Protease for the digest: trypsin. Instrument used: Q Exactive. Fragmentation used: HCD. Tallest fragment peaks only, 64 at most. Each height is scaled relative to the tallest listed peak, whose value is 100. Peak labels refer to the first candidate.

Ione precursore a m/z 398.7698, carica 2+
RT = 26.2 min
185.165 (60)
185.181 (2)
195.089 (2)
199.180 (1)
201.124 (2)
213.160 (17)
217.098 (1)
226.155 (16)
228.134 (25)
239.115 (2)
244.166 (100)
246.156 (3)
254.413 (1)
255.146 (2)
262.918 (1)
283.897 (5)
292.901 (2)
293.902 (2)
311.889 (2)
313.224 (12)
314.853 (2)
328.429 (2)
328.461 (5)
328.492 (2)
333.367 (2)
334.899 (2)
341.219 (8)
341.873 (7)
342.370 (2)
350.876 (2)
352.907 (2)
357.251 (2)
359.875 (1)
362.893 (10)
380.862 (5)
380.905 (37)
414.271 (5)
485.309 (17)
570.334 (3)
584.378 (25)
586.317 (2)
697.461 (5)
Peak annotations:
244.166 y2
357.251 y3
414.271 y4
485.309 y5
584.378 y6
697.461 y7
213.160 b2
226.155 y2-H2O
185.165 a2
228.134 int(VAG)
341.219 int(IVAG)
Ranked matches:
1. VIVAGLPK (confidence 0.99)
Modified residues: none; Theoretical neutral mass: 795.5218 Da; Backbone bonds with an ion: 6 of 7; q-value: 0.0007; Neutral mass: 795.525 Da; Stretches of unproven order: P7-K8